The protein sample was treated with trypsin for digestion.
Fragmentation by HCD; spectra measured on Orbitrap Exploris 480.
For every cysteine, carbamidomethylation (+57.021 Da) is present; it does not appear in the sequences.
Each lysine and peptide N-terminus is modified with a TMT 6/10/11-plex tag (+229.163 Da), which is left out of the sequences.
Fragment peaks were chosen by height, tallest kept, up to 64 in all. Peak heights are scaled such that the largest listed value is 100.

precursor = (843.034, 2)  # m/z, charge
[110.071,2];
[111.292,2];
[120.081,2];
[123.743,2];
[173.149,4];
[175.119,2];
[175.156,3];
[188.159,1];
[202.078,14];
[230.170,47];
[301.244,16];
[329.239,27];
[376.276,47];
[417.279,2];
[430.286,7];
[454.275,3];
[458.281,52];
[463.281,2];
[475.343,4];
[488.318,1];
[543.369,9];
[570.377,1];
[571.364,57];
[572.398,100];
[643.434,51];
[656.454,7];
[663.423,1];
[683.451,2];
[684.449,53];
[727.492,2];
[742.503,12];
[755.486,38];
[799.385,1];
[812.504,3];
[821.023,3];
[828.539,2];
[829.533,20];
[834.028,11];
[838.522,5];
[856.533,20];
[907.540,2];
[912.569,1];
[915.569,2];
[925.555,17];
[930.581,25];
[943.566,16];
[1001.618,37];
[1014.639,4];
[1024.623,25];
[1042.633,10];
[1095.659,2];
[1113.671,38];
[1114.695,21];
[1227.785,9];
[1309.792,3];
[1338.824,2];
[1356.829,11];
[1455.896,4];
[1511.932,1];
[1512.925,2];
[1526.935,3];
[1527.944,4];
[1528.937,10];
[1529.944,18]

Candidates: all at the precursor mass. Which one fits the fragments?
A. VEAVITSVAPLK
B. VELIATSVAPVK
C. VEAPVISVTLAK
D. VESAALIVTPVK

Final answer: B, VELIATSVAPVK.

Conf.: 0.99
What each peak is: {"intact tag": 230.170, "a1": 301.244, "b1": 329.239, "y1": 376.276, "a2": 430.286, "b2": 458.281, "y2": 475.343, "a3": 543.369, "b3": 571.364, "y3": 572.398, "y4": 643.434, "a4": 656.454, "b4": 684.449, "a5": 727.492, "y5": 742.503, "b5": 755.486, "y6-NH3": 812.504, "a6": 828.539, "y6": 829.533, "prec-H2O++": 834.028, "b6-H2O": 838.522, "b6": 856.533, "y7-H2O": 912.569, "a7": 915.569, "b7-H2O": 925.555, "y7": 930.581, "b7": 943.566, "y8": 1001.618, "a8": 1014.639, "b8-H2O": 1024.623, "b8": 1042.633, "b9-H2O": 1095.659, "b9": 1113.671, "y9": 1114.695, "y10": 1227.785, "b11": 1309.792, "y11-H2O": 1338.824, "y11": 1356.829}